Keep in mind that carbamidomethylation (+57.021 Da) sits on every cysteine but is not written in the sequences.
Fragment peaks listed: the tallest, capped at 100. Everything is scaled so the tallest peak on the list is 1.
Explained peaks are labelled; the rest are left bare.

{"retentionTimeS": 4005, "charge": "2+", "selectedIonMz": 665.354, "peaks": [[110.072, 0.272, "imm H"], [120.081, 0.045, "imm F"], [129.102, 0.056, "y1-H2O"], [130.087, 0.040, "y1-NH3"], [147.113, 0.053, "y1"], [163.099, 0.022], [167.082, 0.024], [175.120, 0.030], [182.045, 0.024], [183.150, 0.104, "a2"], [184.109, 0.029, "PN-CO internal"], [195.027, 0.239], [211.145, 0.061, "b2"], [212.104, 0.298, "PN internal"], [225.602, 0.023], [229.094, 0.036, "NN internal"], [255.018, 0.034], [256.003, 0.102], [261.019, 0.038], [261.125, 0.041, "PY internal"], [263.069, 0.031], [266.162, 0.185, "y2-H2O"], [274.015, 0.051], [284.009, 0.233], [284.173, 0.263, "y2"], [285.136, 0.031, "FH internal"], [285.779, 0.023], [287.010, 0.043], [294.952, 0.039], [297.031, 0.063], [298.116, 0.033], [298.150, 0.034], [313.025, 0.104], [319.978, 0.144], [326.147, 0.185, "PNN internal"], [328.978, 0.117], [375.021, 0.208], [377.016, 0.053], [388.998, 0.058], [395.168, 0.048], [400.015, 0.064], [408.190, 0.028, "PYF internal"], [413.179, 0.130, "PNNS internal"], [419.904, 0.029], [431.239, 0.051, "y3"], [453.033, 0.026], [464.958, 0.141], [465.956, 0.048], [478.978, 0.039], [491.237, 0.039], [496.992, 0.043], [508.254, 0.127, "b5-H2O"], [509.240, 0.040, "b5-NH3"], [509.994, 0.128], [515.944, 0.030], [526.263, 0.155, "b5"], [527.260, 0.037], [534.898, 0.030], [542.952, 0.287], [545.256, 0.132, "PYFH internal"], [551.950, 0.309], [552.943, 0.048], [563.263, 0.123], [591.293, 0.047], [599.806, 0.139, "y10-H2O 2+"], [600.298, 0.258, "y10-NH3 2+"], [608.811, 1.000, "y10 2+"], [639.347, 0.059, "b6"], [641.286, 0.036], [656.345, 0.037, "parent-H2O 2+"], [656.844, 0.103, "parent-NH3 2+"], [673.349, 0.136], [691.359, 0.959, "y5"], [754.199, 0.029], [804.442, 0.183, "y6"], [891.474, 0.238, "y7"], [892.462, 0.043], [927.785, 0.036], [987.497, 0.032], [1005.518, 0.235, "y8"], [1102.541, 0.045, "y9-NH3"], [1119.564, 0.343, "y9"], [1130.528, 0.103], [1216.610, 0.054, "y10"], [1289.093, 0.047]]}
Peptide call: IPNNSLPYFHK (very strong)
Molecular formula: C63H92N16O16 | Intensity explained: 62% | Bond coverage: 9 of 10 | Source protein: Signal peptide peptidase-like 2B (SPPL2B, Q8TCT7) | Residues the ladder does not order: P7-Y8

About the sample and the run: Sample from Homo sapiens. Enzyme: trypsin. Fragmentation method: HCD.